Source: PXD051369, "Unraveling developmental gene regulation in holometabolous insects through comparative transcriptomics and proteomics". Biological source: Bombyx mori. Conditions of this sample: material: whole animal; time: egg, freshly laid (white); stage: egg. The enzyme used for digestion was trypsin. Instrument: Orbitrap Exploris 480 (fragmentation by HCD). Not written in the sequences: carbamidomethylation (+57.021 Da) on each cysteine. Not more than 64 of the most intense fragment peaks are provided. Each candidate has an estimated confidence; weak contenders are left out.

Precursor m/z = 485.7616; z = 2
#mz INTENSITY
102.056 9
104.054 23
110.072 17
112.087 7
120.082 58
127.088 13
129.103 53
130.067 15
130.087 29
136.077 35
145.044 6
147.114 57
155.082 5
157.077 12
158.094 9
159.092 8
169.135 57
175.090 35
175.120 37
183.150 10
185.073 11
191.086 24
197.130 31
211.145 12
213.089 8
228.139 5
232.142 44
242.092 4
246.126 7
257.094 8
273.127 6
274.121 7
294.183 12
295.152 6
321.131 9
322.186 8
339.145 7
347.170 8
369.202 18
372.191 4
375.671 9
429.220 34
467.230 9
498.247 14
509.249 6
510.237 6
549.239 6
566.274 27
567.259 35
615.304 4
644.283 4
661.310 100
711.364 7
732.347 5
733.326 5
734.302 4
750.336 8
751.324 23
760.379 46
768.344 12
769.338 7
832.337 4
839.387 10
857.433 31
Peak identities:
y1: 175.120
y3: 369.202
y4: 498.247
y5: 661.310
y6: 760.379
y7: 857.433
y7 2+: 429.220
b2: 211.145
y1-NH3: 158.094
y2-NH3: 295.152
y5-NH3: 644.283
a2: 183.150
imm. E: 102.056
imm. H: 110.072
imm. R-NH3: 112.087
imm. Y: 136.077
Peptide call: IPVYEGHR, probability 0.99
Modified residues: none
Matched intensity: 34%
Backbone bonds with an ion: 6 of 7
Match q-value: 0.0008
Measured neutral mass: 969.509 Da